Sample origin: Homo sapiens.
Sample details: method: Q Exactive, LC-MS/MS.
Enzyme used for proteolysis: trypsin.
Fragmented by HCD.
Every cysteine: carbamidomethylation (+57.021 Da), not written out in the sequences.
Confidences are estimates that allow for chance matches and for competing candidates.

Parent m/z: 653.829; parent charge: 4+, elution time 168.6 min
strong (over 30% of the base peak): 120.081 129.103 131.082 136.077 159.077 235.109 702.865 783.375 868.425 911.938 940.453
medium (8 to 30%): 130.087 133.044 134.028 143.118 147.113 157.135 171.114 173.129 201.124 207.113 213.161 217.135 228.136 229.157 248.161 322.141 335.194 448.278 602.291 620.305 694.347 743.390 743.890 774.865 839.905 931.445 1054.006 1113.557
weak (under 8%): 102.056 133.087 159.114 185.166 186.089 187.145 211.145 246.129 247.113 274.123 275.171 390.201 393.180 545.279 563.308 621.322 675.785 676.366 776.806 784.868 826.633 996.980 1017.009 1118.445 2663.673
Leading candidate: SAYALGGLGSGICPN[Deamidated]RETLMDLSTK, probability 99%
PTMs: deamidation on N15
Molecular formula: C110H182N30O39S2
Theoretical neutral mass: 2611.2622 Da
Explained intensity: 68%
Protein: Carbamoyl-phosphate synthase [ammonia], mitochondrial (CPS1, P31327)
Organism: Homo sapiens
Measured neutral mass: 2611.287 Da
Explained peaks: 102.056 -> imm. E; 129.103 -> y1-H2O; 130.087 -> y1-NH3; 131.082 -> a2; 133.044 -> imm. C(cam); 136.077 -> imm. Y; 143.118 -> int LG-CO; 147.113 -> y1; 159.077 -> b2; 171.114 -> int LG; 173.129 -> int LS-CO; 201.124 -> int LS; 207.113 -> int AY-CO; 228.136 -> int LGG; 235.109 -> int AY; 246.129 -> int IC-CO; 248.161 -> y2; 274.123 -> int IC; 322.141 -> b3; 335.194 -> y3; 393.180 -> b4; 448.278 -> y4; 545.279 -> b6-H2O; 563.308 -> y5; 602.291 -> b7-H2O; 620.305 -> b7; 694.347 -> y6; 774.865 -> y13-NH3 2+; 783.375 -> y13 2+; 868.425 -> y15 2+; 911.938 -> y16 2+; 931.445 -> y17-H2O 2+; 940.453 -> y17 2+; 1054.006 -> y20 2+